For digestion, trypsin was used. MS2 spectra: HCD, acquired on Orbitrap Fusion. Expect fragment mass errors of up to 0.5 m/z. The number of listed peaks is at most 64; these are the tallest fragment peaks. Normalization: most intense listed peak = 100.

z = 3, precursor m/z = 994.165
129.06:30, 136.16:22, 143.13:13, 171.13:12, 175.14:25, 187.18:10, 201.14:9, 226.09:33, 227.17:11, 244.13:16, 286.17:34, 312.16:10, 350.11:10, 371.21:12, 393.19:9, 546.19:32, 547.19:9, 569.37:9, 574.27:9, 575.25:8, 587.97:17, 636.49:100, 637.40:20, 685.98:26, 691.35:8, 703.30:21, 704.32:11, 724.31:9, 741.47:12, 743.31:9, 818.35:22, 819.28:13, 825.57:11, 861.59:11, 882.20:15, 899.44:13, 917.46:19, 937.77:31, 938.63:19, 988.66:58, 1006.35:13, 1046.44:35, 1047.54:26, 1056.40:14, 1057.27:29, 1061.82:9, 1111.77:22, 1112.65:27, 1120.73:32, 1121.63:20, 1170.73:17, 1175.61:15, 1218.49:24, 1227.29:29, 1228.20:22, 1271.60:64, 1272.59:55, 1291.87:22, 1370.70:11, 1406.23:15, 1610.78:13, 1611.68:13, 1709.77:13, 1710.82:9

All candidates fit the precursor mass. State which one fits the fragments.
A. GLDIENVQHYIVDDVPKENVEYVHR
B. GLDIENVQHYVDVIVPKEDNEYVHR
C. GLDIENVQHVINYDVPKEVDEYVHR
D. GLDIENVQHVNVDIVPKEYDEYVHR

GLDIENVQHVINYDVPKEVDEYVHR, labeled C. The counts of b and y ions that match are 16 for A, 13 for B, 26 for C and 14 for D.

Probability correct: 0.99
Interpreted peaks: [(136.16, "imm Y"), (143.13, "a2"), (171.13, "b2"), (175.14, "y1"), (286.17, "b3"), (312.16, "y2"), (371.21, "a4 or b7^2"), (393.19, "y3-18"), (574.27, "y4"), (587.97, "y9^2"), (636.49, "y10^2"), (685.98, "y11^2"), (703.30, "y5"), (704.32, "y5 M+1"), (724.31, "b7-17"), (741.47, "b7 or y18-18^3"), (743.31, "y12^2"), (818.35, "y6"), (819.28, "y6 M+1"), (861.59, "y21^3"), (882.20, "y14^2"), (899.44, "y7-18 or y22^3"), (917.46, "y7"), (937.77, "y23^3"), (1006.35, "b9"), (1046.44, "y8"), (1047.54, "y8 M+1"), (1056.40, "y17^2"), (1111.77, "y18-18^2"), (1120.73, "y18^2"), (1227.29, "y20^2"), (1271.60, "y10"), (1272.59, "y10 M+1"), (1291.87, "y21^2"), (1370.70, "y11"), (1610.78, "b14"), (1611.68, "b14 M+1"), (1709.77, "b15"), (1710.82, "b15 M+1")]